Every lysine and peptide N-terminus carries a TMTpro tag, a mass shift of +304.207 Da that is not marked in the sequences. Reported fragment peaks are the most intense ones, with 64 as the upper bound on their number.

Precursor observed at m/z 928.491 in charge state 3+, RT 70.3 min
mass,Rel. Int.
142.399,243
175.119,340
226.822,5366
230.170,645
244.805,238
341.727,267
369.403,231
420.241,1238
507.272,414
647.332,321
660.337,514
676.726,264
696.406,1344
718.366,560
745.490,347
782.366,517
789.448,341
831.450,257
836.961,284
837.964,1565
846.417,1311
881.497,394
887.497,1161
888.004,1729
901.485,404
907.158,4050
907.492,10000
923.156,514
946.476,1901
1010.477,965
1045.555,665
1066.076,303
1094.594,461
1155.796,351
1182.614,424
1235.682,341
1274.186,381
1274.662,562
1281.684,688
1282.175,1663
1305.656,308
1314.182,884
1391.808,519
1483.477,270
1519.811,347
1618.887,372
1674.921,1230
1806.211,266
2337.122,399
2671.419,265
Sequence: DSM(+15.99)GAIDVPADKLWGAQTQR (confidence 99%)
PTMs: oxidation on M3
Molecular formula: C108[13C]14H197N29[15N]4O38S
Theoretical neutral mass: 2782.4569 Da
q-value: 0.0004
Measured neutral mass: 2782.451 Da
Residues the ladder does not order: M3-A5, I6-D7, P9-D11, K12-L13, G15-Q19
Peak annotations:
175.119  y1
420.241  b1
507.272  b2
647.332  b4-CH4SO
660.337  y6
696.406  y9(2+)
718.366  b5-CH4SO
782.366  b5
831.450  b6-CH4SO
837.964  y12(2+)
846.417  y7
887.497  y13(2+)
888.004  y13(2+) M+1
907.158  precursor-CH4SO(3+)
907.492  precursor-CH4SO(3+) M+1
946.476  b7-CH4SO
1010.477  b7
1182.614  y19(2+)
1391.808  y9
1674.921  y12

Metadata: Protein cleavage by trypsin. Tandem mass spectra were obtained on Orbitrap Fusion Lumos.